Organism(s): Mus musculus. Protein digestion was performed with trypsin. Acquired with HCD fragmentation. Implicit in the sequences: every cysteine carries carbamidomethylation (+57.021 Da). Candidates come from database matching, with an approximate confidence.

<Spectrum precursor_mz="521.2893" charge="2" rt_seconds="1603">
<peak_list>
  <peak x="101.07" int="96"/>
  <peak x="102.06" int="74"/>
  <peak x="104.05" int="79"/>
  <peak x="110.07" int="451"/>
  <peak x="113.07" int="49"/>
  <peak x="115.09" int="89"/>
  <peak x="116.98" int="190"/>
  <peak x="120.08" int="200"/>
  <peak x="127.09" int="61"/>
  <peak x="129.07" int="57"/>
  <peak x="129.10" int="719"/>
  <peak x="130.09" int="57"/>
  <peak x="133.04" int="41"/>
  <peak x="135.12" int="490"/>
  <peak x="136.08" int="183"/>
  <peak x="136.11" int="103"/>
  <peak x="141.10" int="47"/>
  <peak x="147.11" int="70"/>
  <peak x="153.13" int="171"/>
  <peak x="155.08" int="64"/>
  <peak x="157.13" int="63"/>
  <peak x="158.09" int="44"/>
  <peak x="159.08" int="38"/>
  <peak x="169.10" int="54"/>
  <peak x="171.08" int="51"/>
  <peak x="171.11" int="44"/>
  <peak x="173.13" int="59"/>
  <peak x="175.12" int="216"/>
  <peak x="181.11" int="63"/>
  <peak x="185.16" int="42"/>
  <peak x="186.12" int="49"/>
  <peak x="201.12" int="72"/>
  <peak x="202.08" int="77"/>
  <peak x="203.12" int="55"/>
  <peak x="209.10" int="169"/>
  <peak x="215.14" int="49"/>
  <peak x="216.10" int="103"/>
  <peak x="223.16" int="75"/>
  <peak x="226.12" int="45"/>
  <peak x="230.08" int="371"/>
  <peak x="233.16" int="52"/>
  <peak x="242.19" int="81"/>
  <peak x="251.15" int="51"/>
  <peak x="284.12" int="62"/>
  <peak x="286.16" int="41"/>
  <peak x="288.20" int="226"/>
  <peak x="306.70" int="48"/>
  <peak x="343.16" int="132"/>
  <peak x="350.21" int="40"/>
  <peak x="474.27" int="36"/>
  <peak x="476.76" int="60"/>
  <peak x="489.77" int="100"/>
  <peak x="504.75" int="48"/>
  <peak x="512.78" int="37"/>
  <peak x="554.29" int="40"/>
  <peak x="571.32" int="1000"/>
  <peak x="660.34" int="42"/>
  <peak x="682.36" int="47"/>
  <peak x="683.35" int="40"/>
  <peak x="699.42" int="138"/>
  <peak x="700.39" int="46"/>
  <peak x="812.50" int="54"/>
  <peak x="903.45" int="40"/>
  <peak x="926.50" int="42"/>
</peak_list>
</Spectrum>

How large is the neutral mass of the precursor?
M = (m/z − 1.00728) × 2 = 1040.564 Da.

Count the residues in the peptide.
The peptide is 9 residues long.

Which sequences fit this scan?
1. NDLKPGELR 0.99

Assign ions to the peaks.
102.06 is Imm-E | 158.09 is y(1)-NH3 | 175.12 is y(1) | 202.08 is a(2) | 230.08 is b(2) | 284.12 is internal PGE | 286.16 is y(5)²⁺ | 288.20 is y(2) | 343.16 is b(3) | 350.21 is y(6)²⁺ | 474.27 is y(4) | 512.78 is parent-NH3²⁺ | 554.29 is y(5)-NH3 | 571.32 is y(5) | 699.42 is y(6) | 812.50 is y(7)

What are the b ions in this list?
b2 and b3.

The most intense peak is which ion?
It is y(5) at m/z 571.32: the last 5 residues (PGELR), charge 1+.